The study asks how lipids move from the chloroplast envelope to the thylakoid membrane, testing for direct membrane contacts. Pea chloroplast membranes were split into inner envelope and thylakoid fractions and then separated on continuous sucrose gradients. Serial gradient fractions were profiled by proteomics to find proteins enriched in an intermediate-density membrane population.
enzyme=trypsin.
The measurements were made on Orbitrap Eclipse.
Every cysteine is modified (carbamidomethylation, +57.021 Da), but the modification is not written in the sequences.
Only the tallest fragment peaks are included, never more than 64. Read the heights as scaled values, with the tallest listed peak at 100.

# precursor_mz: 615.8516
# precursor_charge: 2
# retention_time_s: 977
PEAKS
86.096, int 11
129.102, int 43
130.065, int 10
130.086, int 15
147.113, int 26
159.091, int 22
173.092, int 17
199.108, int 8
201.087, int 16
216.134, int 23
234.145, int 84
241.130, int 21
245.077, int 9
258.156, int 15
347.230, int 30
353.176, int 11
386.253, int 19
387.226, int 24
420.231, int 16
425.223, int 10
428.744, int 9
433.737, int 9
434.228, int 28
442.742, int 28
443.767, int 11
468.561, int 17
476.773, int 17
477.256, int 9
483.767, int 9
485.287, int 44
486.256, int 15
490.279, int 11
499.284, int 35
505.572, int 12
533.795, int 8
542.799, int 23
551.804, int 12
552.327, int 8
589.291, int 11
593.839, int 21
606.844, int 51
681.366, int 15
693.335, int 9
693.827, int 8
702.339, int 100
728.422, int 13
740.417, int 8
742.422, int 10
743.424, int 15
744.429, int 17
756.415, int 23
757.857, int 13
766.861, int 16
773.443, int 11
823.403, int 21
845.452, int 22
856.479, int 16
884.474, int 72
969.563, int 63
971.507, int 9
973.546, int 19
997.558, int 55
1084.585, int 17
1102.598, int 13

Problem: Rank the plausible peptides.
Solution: TRKPSWQISK
Confidence in the match: firm

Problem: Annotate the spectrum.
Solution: 86.096 imm. L/I, 129.102 y_1-H2O, 130.086 y_1-NH3, 147.113 y_1, 159.091 imm. W, 216.134 y_2-H2O, 234.145 y_2, 241.130 b_2-NH3, 258.156 b_2, 347.230 y_3, 386.253 b_3, 433.737 b_7-H2O 2+, 434.228 b_7-NH3 2+, 442.742 b_7 2+, 490.279 b_8-H2O 2+, 499.284 b_8 2+, 533.795 b_9-H2O 2+, 542.799 b_9 2+, 552.327 b_5-H2O, 606.844 precursor-H2O 2+, 728.422 a_6, 756.415 b_6, 845.452 y_7, 856.479 a_7, 884.474 b_7, 969.563 a_8, 973.546 y_8, 997.558 b_8, 1084.585 b_9